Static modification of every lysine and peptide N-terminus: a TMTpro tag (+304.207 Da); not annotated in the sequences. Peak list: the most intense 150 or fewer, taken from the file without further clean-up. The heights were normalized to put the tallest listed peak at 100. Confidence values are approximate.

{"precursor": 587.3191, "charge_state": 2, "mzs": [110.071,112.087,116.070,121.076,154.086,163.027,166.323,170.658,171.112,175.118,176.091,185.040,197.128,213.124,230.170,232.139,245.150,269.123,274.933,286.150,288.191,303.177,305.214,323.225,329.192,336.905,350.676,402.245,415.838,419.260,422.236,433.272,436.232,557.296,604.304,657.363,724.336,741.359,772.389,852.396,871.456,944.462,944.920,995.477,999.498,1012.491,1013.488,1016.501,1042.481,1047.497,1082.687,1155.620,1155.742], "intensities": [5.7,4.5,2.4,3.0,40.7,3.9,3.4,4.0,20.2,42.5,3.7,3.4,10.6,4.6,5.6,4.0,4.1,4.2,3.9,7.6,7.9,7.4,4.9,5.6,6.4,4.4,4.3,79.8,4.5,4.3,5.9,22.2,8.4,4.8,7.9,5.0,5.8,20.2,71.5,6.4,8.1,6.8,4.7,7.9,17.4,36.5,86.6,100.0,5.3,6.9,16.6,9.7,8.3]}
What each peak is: 175.118 y1 +R; 303.177 y2 +Q; 402.245 y3 +V; 604.304 y5 +SD; 741.359 y6 +H; 433.272 b1 +Q; 657.363 b3 +HS; 772.389 b4 +D; 871.456 b5 +V; 436.232 b5 2+; 286.150 y2-NH3; 724.336 y6-NH3; 110.071 Imm-H; 112.087 Imm-R-NH3; 305.214 cleaved tag
Putative peptide: QHSDVQR
Est. probability: 0.99
Calculated mass: 1172.6223 Da
Mass error: +1.2 ppm
Cleavages seen: 6 of 6
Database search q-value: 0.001
Organism: Mus musculus

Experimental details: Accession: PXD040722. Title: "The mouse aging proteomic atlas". Sample from Mus musculus. Conditions of this sample: strain: C57BL/6J; genotype: wild type; mixed in run: ages 6, 15, 24 and 30 months. The peptides result from digestion with trypsin. Spectrometer: Orbitrap Fusion Lumos.